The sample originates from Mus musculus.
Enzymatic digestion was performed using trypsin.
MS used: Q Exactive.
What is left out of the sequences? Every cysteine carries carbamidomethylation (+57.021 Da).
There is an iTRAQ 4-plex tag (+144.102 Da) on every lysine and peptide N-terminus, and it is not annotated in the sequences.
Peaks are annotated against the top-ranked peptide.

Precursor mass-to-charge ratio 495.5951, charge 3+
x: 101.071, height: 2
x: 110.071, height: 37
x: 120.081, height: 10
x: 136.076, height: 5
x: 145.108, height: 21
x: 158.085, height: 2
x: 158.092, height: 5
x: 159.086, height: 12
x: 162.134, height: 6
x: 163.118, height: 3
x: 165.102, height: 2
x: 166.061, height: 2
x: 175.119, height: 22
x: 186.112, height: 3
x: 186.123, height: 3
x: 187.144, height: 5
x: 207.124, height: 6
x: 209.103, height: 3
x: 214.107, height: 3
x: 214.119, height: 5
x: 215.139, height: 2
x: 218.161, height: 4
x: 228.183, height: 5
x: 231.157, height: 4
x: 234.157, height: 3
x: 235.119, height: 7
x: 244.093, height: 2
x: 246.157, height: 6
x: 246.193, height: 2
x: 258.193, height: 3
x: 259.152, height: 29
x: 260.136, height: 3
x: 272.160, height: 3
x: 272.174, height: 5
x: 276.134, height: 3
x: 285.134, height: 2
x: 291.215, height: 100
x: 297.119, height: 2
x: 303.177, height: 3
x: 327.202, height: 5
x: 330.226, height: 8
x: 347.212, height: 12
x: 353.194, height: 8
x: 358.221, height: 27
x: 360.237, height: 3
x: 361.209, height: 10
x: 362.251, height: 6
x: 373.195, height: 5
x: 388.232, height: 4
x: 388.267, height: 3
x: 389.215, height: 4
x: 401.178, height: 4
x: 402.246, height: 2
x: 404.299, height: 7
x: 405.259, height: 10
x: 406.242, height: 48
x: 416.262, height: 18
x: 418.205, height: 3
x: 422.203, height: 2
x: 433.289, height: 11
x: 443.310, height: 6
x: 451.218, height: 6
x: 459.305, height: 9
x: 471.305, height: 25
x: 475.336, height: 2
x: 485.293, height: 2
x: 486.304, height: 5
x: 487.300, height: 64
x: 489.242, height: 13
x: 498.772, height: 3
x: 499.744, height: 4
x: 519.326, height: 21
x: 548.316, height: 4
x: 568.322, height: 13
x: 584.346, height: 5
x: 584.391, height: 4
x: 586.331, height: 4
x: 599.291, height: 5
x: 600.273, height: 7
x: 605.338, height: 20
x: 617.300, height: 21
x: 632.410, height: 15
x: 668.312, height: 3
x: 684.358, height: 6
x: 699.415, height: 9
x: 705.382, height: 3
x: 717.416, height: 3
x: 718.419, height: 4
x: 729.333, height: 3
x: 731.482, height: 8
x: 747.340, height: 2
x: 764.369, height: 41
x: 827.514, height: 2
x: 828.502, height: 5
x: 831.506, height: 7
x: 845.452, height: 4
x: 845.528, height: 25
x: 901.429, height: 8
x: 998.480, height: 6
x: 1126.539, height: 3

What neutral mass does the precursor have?
The calculation (m/z − 1.00728) × 3 returns 1483.763 Da.

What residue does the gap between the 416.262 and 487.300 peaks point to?
That is a gap of 71.038, so it matches alanine (A) (residue mass 71.037).

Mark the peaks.
175.12 (y1), 418.21 (y3), 489.24 (y4), 617.30 (y5), 764.37 (y6), 901.43 (y7), 451.22 (y7^2), 998.48 (y8), 499.74 (y8^2), 1126.54 (y10), 246.16 (b1), 416.26 (b3), 487.30 (b4), 361.21 (b6^2), 498.77 (b8^2), 158.09 (y1-NH3), 401.18 (y3-NH3), 599.29 (y5-H2O), 600.27 (y5-NH3), 747.34 (y6-NH3), 218.16 (a1), 388.27 (a3), 459.31 (a4), 101.07 (Imm-Q), 110.07 (Imm-H), 120.08 (Imm-F), 145.11 (tag ion)

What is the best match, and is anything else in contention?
{"TLGAPHFQANER": "99%"}

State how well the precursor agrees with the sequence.
Calculated m/z: 495.5957; error: -1.3 ppm.

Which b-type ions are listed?
b1, b3, b4, b6 and b8.